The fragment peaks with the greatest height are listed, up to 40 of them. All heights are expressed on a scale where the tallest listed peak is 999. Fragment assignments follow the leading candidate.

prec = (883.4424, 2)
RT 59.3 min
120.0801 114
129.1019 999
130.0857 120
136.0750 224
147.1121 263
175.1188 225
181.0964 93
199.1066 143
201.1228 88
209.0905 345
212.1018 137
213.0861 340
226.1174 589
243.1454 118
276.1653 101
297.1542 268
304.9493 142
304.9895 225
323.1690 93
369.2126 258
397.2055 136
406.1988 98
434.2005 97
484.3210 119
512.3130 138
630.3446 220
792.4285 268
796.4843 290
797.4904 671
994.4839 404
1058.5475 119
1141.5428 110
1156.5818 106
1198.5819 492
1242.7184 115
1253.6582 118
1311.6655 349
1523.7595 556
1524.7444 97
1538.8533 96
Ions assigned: imm F 120.0801, imm Y 136.0750, y1 175.1188, b2-NH3 226.1174, b2 243.1454, b3-NH3 323.1690, y7 792.4285, y9 994.4839, y10 1141.5428, y11 1198.5819, y12 1311.6655, y14 1523.7595
Ranking: {"KNPDLGFSDYAAAQLR": 0.90}
PTMs: none
Elemental formula: C78H120N22O25
Monoisotopic mass: 1764.8795 Da
Error: -5.2 ppm
Cleavages seen: 7 of 15
Source protein: Pre-mRNA-splicing factor SYF2 (Syf2, Q9D198)
Position in protein: 117-132
Taxon: Mus musculus
Observed mass: 1764.870 Da
Residues whose order the peaks leave open: K1-N2, P3-D4, S8-D9, Y10-L15

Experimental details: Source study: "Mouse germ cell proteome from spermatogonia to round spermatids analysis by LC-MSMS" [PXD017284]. The specimen is from Mus musculus. Sample conditions: material: male germ cells; fraction: fraction 3. Protease for the digest: trypsin. Spectra were recorded on Q Exactive HF using HCD fragmentation.